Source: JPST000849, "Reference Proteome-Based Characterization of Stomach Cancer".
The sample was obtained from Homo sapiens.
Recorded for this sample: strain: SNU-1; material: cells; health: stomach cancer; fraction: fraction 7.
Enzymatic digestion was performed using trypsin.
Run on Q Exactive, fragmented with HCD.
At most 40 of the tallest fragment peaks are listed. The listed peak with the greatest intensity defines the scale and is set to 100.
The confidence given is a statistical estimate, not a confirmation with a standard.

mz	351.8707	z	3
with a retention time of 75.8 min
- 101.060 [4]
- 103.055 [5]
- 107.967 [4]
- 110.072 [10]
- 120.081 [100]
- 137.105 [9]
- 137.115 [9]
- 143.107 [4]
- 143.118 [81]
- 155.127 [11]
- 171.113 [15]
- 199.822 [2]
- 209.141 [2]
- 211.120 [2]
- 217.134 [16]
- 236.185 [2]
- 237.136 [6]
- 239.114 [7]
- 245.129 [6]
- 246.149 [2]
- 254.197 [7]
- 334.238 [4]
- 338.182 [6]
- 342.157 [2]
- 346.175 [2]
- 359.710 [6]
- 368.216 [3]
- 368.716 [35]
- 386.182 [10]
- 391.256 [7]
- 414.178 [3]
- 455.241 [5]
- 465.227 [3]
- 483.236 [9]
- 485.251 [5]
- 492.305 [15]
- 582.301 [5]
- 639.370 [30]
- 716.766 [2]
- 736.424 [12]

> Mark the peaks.
110.072 imm H, 120.081 imm F, 137.115 y1-H2O, 143.118 a2, 155.127 y1, 171.113 b2, 209.141 HV-CO internal, 211.120 TH-CO internal, 217.134 FP-CO internal, 236.185 y2-H2O, 237.136 HV internal, 239.114 TH internal, 245.129 FP internal, 254.197 y2, 338.182 THV internal, 346.175 PFT internal, 359.710 y6-H2O^2, 368.716 y6^2, 386.182 FTH internal, 391.256 y3, 483.236 PFTH internal, 485.251 FTHV internal, 492.305 y4, 582.301 PFTHV internal, 639.370 y5, 736.424 y6

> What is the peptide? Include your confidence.
1. GLFPFTHVK[Label:13C(6)15N(2)] (0.99)

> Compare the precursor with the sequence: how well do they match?
m/z (calc) = 351.8706; error = +0.4 ppm.

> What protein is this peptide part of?
Crk-like protein (CRKL, P46109), residues 284 to 292.

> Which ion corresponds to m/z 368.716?
The ion y6^2 accounts for m/z 368.716: the last 6 residues (PFTHVK), charge 2+.

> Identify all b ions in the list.
b2.